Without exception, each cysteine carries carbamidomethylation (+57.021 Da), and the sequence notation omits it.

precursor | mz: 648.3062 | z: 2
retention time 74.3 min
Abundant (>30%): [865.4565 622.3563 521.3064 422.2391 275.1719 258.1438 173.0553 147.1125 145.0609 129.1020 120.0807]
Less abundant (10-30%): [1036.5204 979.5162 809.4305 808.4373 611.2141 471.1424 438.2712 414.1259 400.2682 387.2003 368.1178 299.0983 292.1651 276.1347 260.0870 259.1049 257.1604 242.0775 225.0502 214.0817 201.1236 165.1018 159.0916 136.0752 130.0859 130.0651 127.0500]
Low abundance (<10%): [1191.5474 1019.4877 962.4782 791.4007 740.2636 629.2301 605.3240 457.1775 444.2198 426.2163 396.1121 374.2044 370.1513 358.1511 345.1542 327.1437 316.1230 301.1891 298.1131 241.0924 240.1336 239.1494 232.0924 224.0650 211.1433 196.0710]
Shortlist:
* DGSGNGWTVFQK 99%
Mods: none | Monoisotopic mass: 1294.5942 Da | Mass error: +2.8 ppm | Bond coverage: 9 of 11 | Protein match: Fibrinogen gamma chain (FGG, P02679) | Location: 211-222 | Protein's organism: Homo sapiens | Precursor neutral mass: 1294.598 Da | Order not shown by the fragments: D1-G2, G4-N5
Explained peaks: 422.2391 y3, 622.3563 y5, 865.4565 y7, 147.1125 y1, 129.1020 y1-H2O, 173.0553 b2, 275.1719 y2, 521.3064 y4, 258.1438 y2-NH3, 120.0807 imm. F, 145.0609 a2, 808.4373 y6, 276.1347 int. FQ, 130.0859 y1-NH3, 299.0983 b4-H2O, 242.0775 b3-H2O, 159.0916 imm. W, 1036.5204 y9, 257.1604 y2-H2O, 471.1424 b6-NH3, 260.0870 b3, 201.1236 int. TV, 387.2003 int. WTV, 414.1259 b5-NH3, 259.1049 int. SGN, 345.1542 int. GWT, 232.0924 a3, 1019.4877 y9-NH3, 791.4007 y6-NH3, 316.1230 int. GSGN, 962.4782 y8-NH3, 241.0924 int. SGN-H2O, 327.1437 int. GWT-H2O, 605.3240 y5-NH3, 358.1511 int. NGW

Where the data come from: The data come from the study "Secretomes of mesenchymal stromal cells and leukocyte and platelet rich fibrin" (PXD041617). Species: Homo sapiens. Sample details: material: L-PRF conditioned medium; extract: conditioned medium, 3 kDa ultrafiltration. The proteins underwent trypsin digestion. Spectra were recorded on LTQ Orbitrap Elite using HCD fragmentation.